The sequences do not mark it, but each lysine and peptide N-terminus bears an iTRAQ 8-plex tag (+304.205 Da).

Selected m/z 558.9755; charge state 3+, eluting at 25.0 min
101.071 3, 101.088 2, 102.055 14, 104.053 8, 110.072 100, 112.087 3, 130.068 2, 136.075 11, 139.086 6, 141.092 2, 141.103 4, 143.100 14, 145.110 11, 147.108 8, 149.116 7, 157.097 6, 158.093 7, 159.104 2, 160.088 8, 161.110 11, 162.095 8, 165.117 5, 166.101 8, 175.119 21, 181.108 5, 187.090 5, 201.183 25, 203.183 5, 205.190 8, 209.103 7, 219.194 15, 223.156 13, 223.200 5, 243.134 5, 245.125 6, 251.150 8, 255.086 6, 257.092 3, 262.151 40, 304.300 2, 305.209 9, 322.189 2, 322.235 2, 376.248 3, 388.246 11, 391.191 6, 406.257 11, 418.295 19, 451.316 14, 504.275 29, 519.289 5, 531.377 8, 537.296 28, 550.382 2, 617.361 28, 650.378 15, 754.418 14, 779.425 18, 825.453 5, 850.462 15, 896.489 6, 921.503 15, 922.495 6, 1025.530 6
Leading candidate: TMIEAAHIIESR
Reliability: 0.99
Theoretical neutral mass: 1673.9077 Da | Explained intensity: 63% | Cleavages seen: 11 of 11 | Species: Acanthochromis polyacanthus | Measured neutral mass: 1673.905 Da | Residues whose order the peaks leave open: none
Peak annotations:
mz,ion
102.055,immonium E
104.053,immonium M
110.072,immonium H
112.087,immonium R-NH3
158.093,y1-NH3
175.119,y1
181.108,internal AH-CO
209.103,internal AH
223.156,internal HI-CO
243.134,internal IE
245.125,y2-NH3
251.150,internal HI
262.151,y2
305.209,cleaved tag
391.191,y3
406.257,b1
504.275,y4
519.289,b2-H2O
537.296,b2
617.361,y5
650.378,b3
754.418,y6
779.425,b4
825.453,y7
850.462,b5
896.489,y8
921.503,b6
1025.530,y9

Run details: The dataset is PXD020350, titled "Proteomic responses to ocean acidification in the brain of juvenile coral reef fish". The biological material was derived from Acanthochromis polyacanthus. Sample details: material: whole brain; time: juvenile, 5 weeks old; extract: protein, tryptic peptides, SCX fractionated; mixed channels: control and elevated CO2 (short-term, long-term, inter-generational) for sensitive and tolerant parental phenotypes. For digestion, trypsin was used. Instrument used: Q Exactive HF.